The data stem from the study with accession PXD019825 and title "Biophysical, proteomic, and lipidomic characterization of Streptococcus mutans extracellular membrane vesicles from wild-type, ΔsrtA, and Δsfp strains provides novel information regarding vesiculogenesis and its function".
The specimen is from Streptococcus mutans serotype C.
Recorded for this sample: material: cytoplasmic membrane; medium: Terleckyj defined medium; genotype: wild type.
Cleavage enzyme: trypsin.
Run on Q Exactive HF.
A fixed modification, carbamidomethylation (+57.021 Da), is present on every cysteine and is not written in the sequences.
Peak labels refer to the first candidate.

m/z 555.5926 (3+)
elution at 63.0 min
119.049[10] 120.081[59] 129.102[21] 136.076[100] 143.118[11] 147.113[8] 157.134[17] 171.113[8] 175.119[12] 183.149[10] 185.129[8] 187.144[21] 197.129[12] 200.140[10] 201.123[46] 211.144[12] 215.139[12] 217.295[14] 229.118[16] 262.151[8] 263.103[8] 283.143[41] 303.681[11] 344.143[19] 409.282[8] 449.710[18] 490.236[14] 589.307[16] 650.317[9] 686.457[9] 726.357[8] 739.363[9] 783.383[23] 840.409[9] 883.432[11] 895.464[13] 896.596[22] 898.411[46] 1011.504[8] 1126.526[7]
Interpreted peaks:
175.119  y1+ +R
262.151  y2+ +S
490.236  y4+ +NN
589.307  y5+ +V
726.357  y6+ +H
783.383  y7+ +G
898.411  y8+ +N[+0.9840]
449.710  y8++
1011.504  y9+ +I
1126.526  y10+ +D
283.143  a2+
201.123  int DL-CO
229.118  int DL
263.103  int FD
344.143  int DLD
120.081  imm F
136.076  imm Y
Call: YFDLDIN[+0.9840]GHVNNSR (0.99)
Molecular formula: C72H105N21O25; Calculated monoisotopic mass: 1663.7590 Da; Precursor mass error: -1.8 ppm; Protein match: Acyl-[acyl-carrier-protein] thioesterase (IGS65_001560, A0AAX1K3G6); Position in protein: 161-174